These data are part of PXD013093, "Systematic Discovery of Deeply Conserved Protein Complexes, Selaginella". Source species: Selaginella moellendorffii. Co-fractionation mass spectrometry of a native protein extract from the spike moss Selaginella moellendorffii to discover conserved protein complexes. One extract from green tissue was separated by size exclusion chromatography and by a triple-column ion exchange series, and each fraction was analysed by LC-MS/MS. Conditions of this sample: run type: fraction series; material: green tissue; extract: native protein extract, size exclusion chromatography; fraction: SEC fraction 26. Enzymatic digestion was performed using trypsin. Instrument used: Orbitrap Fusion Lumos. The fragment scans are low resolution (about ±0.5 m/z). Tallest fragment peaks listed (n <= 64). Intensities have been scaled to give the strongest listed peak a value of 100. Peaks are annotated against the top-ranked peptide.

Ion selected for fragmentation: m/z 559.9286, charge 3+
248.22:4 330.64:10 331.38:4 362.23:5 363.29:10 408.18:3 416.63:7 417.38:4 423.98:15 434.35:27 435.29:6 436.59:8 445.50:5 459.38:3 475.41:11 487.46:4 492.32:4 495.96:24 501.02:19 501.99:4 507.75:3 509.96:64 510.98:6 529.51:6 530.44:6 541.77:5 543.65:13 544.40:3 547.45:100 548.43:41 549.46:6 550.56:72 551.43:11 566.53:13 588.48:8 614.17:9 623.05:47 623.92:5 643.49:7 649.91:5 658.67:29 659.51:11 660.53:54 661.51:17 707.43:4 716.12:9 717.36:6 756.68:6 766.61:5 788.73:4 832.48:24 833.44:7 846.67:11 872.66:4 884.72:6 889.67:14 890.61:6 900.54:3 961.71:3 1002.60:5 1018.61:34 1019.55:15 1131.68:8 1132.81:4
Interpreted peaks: 547.45 is y5, 509.96 is b8++, 660.53 is y6, 623.05 is b10++, 548.43 is y5 iso1, 1018.61 is b8, 658.67 is b11++, 434.35 is y4, 832.48 is b7, 501.02 is b8-H2O++, 661.51 is y6 iso1, 1019.55 is b8 iso1, 423.98 is y7++, 566.53 is b9++, 846.67 is y7, 363.29 is y3, 614.17 is b10-H2O++, 716.12 is b12++, 1131.68 is b9, 833.44 is b7 iso1, 643.49 is y6-NH3, 435.29 is y4 iso1, 529.51 is y5-H2O, 766.61 is b13++, 1132.81 is b9 iso1, 248.22 is y2, 961.71 is y8
Likeliest peptide: RDTDNDDWIIADTK
Probability correct: 99%
Next best: -
Modifications: none | Calculated mass: 1676.7642 Da | Error: -0.1 ppm | Explained intensity: 66% | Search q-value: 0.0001 | Taxon: Selaginella moellendorffii | Measured neutral mass: 1676.764 Da | Order not shown by the fragments: R1-D6